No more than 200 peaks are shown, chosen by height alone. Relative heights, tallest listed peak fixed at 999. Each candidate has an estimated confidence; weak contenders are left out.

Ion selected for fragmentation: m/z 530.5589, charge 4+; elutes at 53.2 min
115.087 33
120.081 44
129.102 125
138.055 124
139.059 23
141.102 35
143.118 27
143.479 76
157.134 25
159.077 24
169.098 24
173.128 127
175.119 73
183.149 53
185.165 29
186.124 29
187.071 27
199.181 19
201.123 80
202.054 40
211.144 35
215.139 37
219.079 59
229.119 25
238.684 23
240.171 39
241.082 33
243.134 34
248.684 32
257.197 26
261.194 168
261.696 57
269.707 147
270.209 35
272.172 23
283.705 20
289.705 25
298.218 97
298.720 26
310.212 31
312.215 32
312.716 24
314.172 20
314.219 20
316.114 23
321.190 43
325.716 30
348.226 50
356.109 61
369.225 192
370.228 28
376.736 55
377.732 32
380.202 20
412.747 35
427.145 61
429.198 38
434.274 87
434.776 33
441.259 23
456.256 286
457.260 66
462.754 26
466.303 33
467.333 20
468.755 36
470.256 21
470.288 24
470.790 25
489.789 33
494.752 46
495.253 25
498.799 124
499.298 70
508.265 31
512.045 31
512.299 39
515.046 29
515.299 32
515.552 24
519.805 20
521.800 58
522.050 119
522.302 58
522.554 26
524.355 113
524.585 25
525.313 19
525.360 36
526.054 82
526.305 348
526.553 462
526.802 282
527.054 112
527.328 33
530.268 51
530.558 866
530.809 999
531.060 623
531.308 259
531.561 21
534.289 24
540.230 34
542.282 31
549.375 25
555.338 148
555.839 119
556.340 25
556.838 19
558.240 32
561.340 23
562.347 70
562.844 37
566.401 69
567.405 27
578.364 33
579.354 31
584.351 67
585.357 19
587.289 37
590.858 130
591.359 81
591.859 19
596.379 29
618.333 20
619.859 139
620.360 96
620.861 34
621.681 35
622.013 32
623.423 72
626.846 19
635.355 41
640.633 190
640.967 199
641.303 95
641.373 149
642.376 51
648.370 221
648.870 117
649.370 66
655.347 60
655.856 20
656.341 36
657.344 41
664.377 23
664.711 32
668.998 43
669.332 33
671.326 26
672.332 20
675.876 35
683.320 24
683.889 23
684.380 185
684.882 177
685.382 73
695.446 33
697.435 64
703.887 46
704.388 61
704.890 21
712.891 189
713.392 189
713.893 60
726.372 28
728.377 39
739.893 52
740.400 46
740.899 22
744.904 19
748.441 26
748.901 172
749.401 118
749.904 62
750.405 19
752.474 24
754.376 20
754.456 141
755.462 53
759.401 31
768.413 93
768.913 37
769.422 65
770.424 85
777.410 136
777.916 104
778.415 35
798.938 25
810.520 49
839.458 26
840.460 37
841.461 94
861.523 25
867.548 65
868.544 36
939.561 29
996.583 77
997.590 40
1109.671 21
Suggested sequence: KKPLVEEDALEILK[+57.0215]SPPR
Assignment confidence: good
Modifications: carbamidomethylation on K14 | Calculated monoisotopic mass: 2118.2049 Da | Mass error: +0.8 ppm | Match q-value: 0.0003 | Source protein: Condensin complex subunit capg-1 (capg-1, G5EFJ4) | Neutral mass: 2118.206 Da | Stretches of unproven order: P3-L4
What each peak is:
mz,ion
129.10,b2^2
159.08,internal DA-CO
175.12,y1
183.15,internal PL-CO
187.07,internal DA
201.12,internal VE-CO
211.14,internal PL
215.14,internal LE-CO
229.12,internal VE
240.17,b2-NH3
243.13,internal LE
257.20,b2
272.17,y2
283.71,b5^2
310.21,internal PLV
314.17,internal ALE
316.11,internal EDA
321.19,y5^2
348.23,b6^2
369.23,y3
370.23,y3 iso1
377.73,y6^2
412.75,b7^2
429.20,internal EDAL
434.27,y7^2
434.78,y7^2 iso1
456.26,y4
457.26,y4 iso1
467.33,b4
489.79,y8-H2O^2
498.80,y8^2
499.30,y8^2 iso1
526.05,prec-H2O^4
526.31,prec-NH3^4
526.55,prec-NH3^4 iso1
526.80,prec-NH3^4 iso2
527.05,prec-NH3^4 iso3
530.56,prec^4
530.81,prec^4 iso1
531.06,prec^4 iso2
531.31,prec^4 iso3
549.38,b5-NH3
555.34,y9^2
555.84,y9^2 iso1
556.34,y9^2 iso2
556.84,y9^2 iso3
566.40,b5
567.41,b5 iso1
590.86,y10^2
591.36,y10^2 iso1
591.86,y10^2 iso2
618.33,b11-NH3^2
621.68,y16^3
622.01,y16^3 iso1
626.85,b11^2
641.37,y5
642.38,y5 iso1
648.37,y11^2
648.87,y11^2 iso1
649.37,y11^2 iso2
664.38,y17^3
664.71,y17^3 iso1
683.32,internal PLVEED
695.45,b6
703.89,y12-H2O^2
704.39,y12-H2O^2 iso1
704.89,y12-H2O^2 iso2
712.89,y12^2
713.39,y12^2 iso1
713.89,y12^2 iso2
754.46,y6
755.46,y6 iso1
768.41,y13-H2O^2
768.91,y13-H2O^2 iso1
777.41,y13^2
777.92,y13^2 iso1
778.42,y13^2 iso2
867.55,y7
868.54,y7 iso1
996.58,y8
997.59,y8 iso1
1109.67,y9

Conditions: Sample: Caenorhabditis elegans. Sample conditions: treatment: BS3 cross-linking; dose: 0.5 mM BS3; extract: in-gel trypsin digest of cross-linked bands. Proteins were proteolysed with trypsin. MS/MS acquired on Orbitrap Ascend.